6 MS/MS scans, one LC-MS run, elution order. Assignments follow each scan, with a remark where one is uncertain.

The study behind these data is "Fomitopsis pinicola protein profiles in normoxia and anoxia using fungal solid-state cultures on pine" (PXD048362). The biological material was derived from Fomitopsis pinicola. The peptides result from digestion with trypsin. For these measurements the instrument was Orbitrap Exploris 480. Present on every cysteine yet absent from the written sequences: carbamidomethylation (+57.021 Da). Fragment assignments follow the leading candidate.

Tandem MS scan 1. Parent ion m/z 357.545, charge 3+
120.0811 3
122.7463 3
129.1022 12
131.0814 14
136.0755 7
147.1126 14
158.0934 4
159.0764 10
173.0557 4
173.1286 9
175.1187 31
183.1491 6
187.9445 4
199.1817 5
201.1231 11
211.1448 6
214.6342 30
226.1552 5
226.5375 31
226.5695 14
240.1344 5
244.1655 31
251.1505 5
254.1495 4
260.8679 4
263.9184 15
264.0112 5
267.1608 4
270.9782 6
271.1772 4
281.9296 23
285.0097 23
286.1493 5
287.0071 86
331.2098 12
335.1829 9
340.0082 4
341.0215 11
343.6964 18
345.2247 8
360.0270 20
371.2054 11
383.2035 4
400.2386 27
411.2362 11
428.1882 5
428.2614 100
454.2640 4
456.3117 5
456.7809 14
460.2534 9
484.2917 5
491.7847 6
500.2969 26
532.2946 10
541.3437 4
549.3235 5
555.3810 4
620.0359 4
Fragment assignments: none made
First choice: not identified

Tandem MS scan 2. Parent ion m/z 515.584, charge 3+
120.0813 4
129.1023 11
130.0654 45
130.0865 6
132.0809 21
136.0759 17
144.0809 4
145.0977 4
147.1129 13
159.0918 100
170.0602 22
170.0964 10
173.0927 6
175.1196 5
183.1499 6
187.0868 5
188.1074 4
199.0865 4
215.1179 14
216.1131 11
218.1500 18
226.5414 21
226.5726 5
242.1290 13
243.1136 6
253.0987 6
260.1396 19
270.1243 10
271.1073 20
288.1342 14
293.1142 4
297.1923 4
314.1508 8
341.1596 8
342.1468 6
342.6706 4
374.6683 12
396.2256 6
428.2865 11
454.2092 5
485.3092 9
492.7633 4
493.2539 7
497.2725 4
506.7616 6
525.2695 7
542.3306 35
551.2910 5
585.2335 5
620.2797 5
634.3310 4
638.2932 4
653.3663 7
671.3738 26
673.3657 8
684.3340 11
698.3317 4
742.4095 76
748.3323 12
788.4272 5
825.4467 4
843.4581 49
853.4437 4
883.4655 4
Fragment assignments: none made
First choice: unassigned
A peptide near this m/z would explain some peaks: WTAEGGPLAK, charge 2, m/z 515.27; its peaks: 147.1129 [y1], 218.1500 [y2], 288.1342 [b2], 428.2865 [y4], 485.3092 [y5], 542.3306 [y6], 671.3738 [y7], 742.4095 [y8], 843.4581 [y9]

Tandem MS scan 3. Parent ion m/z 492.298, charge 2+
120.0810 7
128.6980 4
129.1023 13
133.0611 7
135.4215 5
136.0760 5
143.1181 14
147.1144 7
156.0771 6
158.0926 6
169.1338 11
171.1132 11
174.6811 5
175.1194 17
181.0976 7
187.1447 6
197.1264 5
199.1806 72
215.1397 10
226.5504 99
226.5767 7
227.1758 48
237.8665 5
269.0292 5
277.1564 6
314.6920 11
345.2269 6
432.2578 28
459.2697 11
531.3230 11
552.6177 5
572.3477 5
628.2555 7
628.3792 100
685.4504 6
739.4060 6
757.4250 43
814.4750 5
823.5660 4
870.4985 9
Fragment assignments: 143.1181 [internal-GI-28], 158.0926 [y1-17], 171.1132 [internal-GI], 175.1194 [y1], 199.1806 [a2], 227.1758 [b2], 314.6920 [y6^2], 345.2269 [y3], 432.2578 [y4], 531.3230 [y5], 628.3792 [y6], 739.4060 [y7-18], 757.4250 [y7], 870.4985 [y8]
First choice: LLEPVSGIR
Assignment confidence: 99%
Other possibilities: none

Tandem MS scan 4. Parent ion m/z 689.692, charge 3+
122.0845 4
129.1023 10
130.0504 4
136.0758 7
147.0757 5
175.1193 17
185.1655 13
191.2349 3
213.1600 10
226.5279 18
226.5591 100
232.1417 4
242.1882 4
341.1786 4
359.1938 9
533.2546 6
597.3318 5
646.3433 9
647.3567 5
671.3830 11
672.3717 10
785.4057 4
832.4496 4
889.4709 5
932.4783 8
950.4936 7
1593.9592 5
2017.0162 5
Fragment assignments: none made
First choice: no reliable match

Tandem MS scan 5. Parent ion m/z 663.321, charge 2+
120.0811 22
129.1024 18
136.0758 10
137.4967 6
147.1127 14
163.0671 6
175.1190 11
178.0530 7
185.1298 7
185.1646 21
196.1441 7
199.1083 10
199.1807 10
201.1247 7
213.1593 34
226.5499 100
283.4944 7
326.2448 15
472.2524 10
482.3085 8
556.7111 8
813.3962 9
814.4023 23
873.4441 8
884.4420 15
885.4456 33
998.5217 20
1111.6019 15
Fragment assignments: none made
First choice: not identified

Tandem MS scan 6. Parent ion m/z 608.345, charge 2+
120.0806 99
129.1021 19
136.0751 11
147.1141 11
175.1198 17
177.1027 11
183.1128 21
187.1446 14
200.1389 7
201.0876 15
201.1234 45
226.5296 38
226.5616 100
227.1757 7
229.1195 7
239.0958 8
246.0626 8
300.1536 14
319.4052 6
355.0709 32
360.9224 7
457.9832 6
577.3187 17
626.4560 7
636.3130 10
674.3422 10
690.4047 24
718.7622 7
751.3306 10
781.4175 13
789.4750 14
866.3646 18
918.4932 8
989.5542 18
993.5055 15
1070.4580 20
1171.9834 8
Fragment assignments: none made
First choice: no reliable match